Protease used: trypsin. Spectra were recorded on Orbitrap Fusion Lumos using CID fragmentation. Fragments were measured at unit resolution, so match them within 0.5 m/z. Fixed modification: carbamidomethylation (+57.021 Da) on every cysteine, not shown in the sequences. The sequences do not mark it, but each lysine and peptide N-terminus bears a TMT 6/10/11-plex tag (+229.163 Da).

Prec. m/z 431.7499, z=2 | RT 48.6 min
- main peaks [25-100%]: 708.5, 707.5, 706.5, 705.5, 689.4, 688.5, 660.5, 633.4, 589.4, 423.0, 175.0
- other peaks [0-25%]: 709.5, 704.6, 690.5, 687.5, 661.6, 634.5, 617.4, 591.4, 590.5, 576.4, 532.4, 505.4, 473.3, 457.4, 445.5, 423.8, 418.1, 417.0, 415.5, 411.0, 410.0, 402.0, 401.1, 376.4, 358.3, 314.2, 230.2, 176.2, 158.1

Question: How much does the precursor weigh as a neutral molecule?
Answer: First m/z − 1.00728, then × 2: 861.485 Da.

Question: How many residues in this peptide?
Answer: 7 residues.

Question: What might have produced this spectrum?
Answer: GASSGVR - high

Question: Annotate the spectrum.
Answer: 423.0 [precursor-H2O++] | 688.5 [b6] | 589.4 [b5] | 175.0 [y1] | 689.4 [b6 M+1] | 158.1 [y1-NH3] | 590.5 [b5 M+1] | 532.4 [b4] | 445.5 [b3] | 505.4 [y5] | 358.3 [b2] | 576.4 [y6] | 314.2 [y3-NH3]